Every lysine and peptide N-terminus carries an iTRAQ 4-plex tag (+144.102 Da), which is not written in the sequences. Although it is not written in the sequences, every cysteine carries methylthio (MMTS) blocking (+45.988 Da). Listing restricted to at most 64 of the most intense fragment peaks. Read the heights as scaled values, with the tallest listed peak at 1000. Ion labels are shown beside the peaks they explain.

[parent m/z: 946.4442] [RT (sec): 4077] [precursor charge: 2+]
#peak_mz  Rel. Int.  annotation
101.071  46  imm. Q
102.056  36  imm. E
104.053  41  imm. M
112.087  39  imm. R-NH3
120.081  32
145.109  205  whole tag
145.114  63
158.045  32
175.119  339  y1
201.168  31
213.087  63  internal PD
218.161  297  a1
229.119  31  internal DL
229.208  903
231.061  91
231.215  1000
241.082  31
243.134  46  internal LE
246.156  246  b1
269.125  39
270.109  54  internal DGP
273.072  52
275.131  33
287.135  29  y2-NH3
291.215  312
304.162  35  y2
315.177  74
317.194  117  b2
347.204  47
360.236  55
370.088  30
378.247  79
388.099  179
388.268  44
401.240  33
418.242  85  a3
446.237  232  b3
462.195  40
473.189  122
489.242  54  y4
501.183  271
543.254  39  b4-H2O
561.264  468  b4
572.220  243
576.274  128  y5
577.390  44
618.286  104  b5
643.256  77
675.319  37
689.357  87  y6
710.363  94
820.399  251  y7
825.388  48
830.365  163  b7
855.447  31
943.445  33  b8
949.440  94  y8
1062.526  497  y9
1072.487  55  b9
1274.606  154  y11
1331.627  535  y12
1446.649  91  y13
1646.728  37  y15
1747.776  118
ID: TAEDGPDLEMLSGQER
Certainty: 99%
Elemental formula: C74[13C]3H126N21[15N]O31S
Precursor mass error: -0.7 ppm
Bonds covered: 13 of 15
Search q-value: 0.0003
Protein: Peptidyl-prolyl cis-trans isomerase FKBP8 (Fkbp8, O35465)
Taxon: Mus musculus
Observed mass: 1890.874 Da
Order taken from the database: P6-D7, G13-Q14

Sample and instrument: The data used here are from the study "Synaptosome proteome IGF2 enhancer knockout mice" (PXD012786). The sample originates from Mus musculus. An enhancer in the IGF2 locus found hypomethylated in neurons of people with major psychosis was deleted in mice to test its role in dopamine function. Striatal synaptosomes from wild-type and Igf2 enhancer knockout mice (two pools of three mice per genotype) were compared by iTRAQ 4-plex quantitative proteomics. Sample conditions: strain: 129S1 background; material: striatal synaptosomes; itraq channels: wild type and Igf2 enhancer knockout striatum pools. The proteins were cleaved with trypsin. The measurements were made on Q Exactive.